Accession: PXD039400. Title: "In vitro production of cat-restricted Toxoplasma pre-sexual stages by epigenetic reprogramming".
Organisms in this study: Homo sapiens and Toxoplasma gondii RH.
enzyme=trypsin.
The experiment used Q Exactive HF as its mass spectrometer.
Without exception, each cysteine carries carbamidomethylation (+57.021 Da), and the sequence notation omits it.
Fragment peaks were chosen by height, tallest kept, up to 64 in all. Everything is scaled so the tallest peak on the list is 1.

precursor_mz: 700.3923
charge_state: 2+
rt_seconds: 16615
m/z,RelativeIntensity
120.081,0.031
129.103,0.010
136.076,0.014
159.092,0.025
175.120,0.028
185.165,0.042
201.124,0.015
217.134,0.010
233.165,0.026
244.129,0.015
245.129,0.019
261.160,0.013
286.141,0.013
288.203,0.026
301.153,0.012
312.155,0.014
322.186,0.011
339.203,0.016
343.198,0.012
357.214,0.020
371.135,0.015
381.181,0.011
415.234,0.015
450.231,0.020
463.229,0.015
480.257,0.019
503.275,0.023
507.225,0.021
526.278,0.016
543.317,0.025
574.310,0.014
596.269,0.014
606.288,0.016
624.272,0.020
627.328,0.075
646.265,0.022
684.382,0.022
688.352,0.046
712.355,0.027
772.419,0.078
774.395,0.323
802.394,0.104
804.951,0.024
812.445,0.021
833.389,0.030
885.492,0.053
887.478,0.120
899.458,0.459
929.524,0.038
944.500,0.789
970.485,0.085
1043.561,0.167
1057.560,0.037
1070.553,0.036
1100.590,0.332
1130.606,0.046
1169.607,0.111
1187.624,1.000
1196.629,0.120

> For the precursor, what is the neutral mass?
Take the m/z, subtract 1.00728, multiply what remains by 2, and you get 1398.770 Da.

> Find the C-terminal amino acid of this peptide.
The residue is arginine (R).

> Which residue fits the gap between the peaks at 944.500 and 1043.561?
The distance between the peaks is 99.061, which fits the residue mass of valine (V), 99.068.

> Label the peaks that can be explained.
- 175.120: y1+
- 322.186: y2+
- 480.257: y4+
- 627.328: y5+
- 774.395: y6+
- 887.478: y7+
- 944.500: y8+
- 1043.561: y9+
- 1100.590: y10+
- 1187.624: y11+
- 357.214: b4+
- 463.229: y4-NH3+
- 1169.607: y11-H2O+
- 339.203: b4-H2O+
- 185.165: a2+
- 201.124: internal-LS
- 233.165: internal-IF-CO
- 244.129: internal-SGV
- 261.160: internal-IF
- 301.153: internal-SGVG
- 120.081: immonium F

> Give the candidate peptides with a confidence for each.
* VLSGVGIFFTGFR - 99%

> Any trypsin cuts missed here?
The peptide contains none.

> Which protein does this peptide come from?
protein-serine/threonine phosphatase (TGVEG_269700, V4ZMK9, Toxoplasma gondii), residues 1009 to 1021 (other genes whose proteins hold it: 1).

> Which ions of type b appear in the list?
b4.

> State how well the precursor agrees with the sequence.
The m/z calculates to 700.3903, so the error is +2.9 ppm.